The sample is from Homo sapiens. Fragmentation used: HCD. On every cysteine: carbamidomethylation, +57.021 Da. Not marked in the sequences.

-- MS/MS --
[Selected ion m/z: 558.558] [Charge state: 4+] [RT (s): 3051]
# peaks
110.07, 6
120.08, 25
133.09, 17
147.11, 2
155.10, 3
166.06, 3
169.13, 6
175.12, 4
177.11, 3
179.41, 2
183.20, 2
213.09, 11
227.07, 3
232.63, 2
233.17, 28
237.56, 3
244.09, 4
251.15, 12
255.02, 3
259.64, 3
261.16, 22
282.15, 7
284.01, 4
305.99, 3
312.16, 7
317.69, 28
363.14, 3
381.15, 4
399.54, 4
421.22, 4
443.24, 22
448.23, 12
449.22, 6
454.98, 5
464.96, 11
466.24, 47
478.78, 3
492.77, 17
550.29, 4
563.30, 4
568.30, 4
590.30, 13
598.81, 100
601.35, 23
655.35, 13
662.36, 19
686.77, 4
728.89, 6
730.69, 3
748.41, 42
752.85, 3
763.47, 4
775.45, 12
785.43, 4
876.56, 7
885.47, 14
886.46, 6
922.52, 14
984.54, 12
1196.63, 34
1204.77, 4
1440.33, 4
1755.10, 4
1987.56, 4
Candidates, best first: {"LHSQPVLFIPDVHFANLQR": "very strong, 99%"}
Modified residues: none | Chemical formula: C104H159N29O26 | Matched intensity: 76% | Protein's organism: Homo sapiens | Order not shown by the fragments: L1-H2, S3-Q4, A15-Q18
Peak labels:
110.07  Imm-H
120.08  Imm-F
175.12  y1
213.09  int PD
233.17  int LF-CO
251.15  b2
261.16  int LF
282.15  b5++
312.16  int PDV
399.54  y10+++
443.24  y7++
448.23  b4-H2O
449.22  b4-NH3
466.24  b4
492.77  y8++
550.29  y9++
563.30  b5
590.30  y10-NH3++
598.81  y10++
601.35  y5
655.35  y11++
662.36  b6
728.89  y12++
748.41  y6
775.45  b7
785.43  y13++
885.47  y7
922.52  b8
984.54  y8
1196.63  y10